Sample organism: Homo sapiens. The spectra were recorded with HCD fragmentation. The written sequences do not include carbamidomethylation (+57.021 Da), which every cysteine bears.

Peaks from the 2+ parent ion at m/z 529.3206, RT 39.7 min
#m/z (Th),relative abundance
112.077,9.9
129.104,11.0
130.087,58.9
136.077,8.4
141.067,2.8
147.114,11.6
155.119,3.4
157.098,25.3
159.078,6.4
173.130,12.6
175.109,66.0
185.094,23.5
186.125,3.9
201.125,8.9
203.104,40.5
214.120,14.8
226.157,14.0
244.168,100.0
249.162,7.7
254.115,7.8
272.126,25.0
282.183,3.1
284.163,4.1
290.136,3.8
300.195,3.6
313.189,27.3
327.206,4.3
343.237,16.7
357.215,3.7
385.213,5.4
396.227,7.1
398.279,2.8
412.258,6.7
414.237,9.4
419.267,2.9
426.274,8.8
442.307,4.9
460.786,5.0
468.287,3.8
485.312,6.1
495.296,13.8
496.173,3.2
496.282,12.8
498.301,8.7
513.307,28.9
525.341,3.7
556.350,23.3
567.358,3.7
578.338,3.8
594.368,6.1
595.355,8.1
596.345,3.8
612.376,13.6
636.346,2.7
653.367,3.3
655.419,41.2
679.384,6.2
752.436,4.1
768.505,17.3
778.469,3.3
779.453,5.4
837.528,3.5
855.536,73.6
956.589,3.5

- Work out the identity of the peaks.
  147.114 y1, 244.168 y2, 343.237 y3, 442.307 y4, 556.350 y5, 655.419 y6, 768.505 y7, 855.536 y8, 956.589 y9, 203.104 b2, 290.136 b3, 129.104 y1-H2O, 130.087 y1-NH3, 226.157 y2-H2O, 837.528 y8-H2O, 419.267 y8-H2O²⁺, 185.094 b2-H2O, 272.126 b3-H2O, 385.213 b4-H2O, 175.109 a2, 173.130 internal-SL-CO, 186.125 internal-VN-CO, 201.125 internal-SL, 214.120 internal-VN, 282.183 internal-SLV-H2O, 300.195 internal-SLV, 313.189 internal-VNV, 327.206 internal-LVN, 412.258 internal-VNVV, 414.237 internal-SLVN, 426.274 internal-LVNV

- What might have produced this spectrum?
  TTSLVNVVPK
Confidence in the match: 0.99
Also possible: none found

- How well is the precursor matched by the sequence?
  The theoretical value, m/z 529.3162, yields a relative error of +8.3 ppm.

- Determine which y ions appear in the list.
  y1, y2, y3, y4, y5, y6, y7, y8 and y9.